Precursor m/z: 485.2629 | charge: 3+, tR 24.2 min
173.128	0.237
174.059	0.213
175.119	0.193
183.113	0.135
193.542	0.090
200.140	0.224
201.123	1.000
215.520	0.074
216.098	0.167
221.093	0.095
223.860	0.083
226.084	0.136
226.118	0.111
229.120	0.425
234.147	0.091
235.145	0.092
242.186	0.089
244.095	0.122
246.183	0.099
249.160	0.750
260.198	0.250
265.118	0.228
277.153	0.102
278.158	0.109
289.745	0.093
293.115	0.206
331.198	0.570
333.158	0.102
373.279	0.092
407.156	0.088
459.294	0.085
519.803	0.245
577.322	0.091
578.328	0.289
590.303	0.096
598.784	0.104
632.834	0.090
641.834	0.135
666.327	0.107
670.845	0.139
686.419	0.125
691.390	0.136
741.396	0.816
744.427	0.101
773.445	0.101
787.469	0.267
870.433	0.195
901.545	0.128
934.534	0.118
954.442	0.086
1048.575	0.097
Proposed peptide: IYENFTNLKPSK
Match confidence: very high, 99%
Modifications: none; Formula: C67H104N16O20; Mass error: +3.8 ppm; Measured neutral mass: 1452.767 Da
Identified fragments:
173.128	0.237 unknown
174.059	0.213 unknown
175.119	0.193 unknown
183.113	0.135 unknown
193.542	0.090 unknown
200.140	0.224 unknown
201.123	1.000 unknown
215.520	0.074 unknown
216.098	0.167 unknown
221.093	0.095 unknown
223.860	0.083 unknown
226.084	0.136 unknown
226.118	0.111 unknown
229.120	0.425 unknown
234.147	0.091 y2
235.145	0.092 unknown
242.186	0.089 unknown
244.095	0.122 unknown
246.183	0.099 unknown
249.160	0.750 a2
260.198	0.250 unknown
265.118	0.228 unknown
277.153	0.102 b2
278.158	0.109 unknown
289.745	0.093 unknown
293.115	0.206 unknown
331.198	0.570 y3
333.158	0.102 unknown
373.279	0.092 unknown
407.156	0.088 int YEN
459.294	0.085 y4
519.803	0.245 unknown
577.322	0.091 unknown
578.328	0.289 unknown
590.303	0.096 unknown
598.784	0.104 unknown
632.834	0.090 unknown
641.834	0.135 unknown
666.327	0.107 unknown
670.845	0.139 y11++
686.419	0.125 y6
691.390	0.136 unknown
741.396	0.816 unknown
744.427	0.101 unknown
773.445	0.101 unknown
787.469	0.267 y7
870.433	0.195 unknown
901.545	0.128 unknown
934.534	0.118 y8
954.442	0.086 unknown
1048.575	0.097 y9

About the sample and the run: The sample: organism: Plasmodium falciparum; strain: NF54; extract: streptavidin pull-down of biotinylated proteins; method: nanoLC-MS/MS Orbitrap Exploris 480 DDA positive mode. Enzymatic digestion was performed using trypsin. Ion dissociation was performed by HCD.